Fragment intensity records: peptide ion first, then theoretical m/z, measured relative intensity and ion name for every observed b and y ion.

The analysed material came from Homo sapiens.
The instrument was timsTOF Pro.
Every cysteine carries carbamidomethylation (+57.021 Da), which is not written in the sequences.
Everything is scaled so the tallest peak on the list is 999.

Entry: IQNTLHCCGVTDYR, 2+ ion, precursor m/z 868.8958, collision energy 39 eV
570.325 733 b5+
870.377 428 y7+
1030.408 999 y8+
1280.551 685 y10+
1284.582 599 b11+
1399.609 400 b12+

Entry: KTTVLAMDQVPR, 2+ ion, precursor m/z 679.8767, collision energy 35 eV
430.266 999 b4+
499.299 298 y4+
543.350 316 b5+
614.387 577 b6+
745.366 379 y6+
745.428 248 b7+
816.403 993 y7+
929.487 372 y8+
1028.556 292 y9+
1129.603 546 y10+
1230.651 341 y11+

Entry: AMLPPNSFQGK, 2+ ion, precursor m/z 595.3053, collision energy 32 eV
203.085 71 b2+
479.261 71 y4+
566.293 151 y5+
680.336 93 y6+
711.349 123 b7+
777.389 523 y7+
874.442 999 y8+
987.526 64 y9+